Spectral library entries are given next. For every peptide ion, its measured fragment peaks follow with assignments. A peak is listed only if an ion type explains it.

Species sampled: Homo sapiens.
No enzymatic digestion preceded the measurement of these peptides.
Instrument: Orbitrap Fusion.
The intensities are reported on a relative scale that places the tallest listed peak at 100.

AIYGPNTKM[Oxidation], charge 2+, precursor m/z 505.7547
84.080 4% (K-NH3 immonium), 86.096 17% (L/I immonium), 87.055 1% (N immonium), 136.075 18% (Y immonium), 157.133 24% (a2),
166.053 3% (y1), 185.128 13% (b2), 221.092 3% (internal YG), 294.148 4% (y2), 303.650 4% (y5²⁺),
344.191 2% (internal NTK), 348.191 2% (b3), 395.197 2% (y3), 441.246 2% (internal PNTK), 496.746 3% (p-H2O²⁺),
497.234 2% (p-NH3²⁺), 509.239 4% (y4), 606.292 16% (y5), 663.314 25% (y6), 762.377 7% (y7-CH4SO),
826.377 80% (y7), 1010.499 100% (p)
Reliability: 0.99

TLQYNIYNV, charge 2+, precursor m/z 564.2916
84.044 16% (Q-NH3 immonium), 86.097 83% (L/I immonium), 87.056 13% (N immonium), 101.071 28% (Q immonium), 136.077 100% (Y immonium),
187.145 39% (a2), 200.141 7% (internal NI-CO), 215.104 21% (y2-NH3), 215.141 19% (b2), 228.136 10% (internal NI),
232.131 42% (y2), 278.116 34% (internal YN), 343.200 13% (b3), 378.168 8% (y3-NH3), 391.200 10% (internal YNI),
395.196 34% (y3), 406.175 14% (internal QYN), 555.784 8% (p-NH3²⁺), 603.285 9% (b5-NH3), 620.308 18% (b5),
622.326 9% (y5), 715.380 15% (b6-H2O), 716.371 22% (b6-NH3), 733.394 70% (b6), 879.429 18% (b7-NH3),
896.459 61% (b7), 913.444 13% (y7), 993.479 9% (b8-NH3), 1010.500 62% (b8)
Reliability: 0.99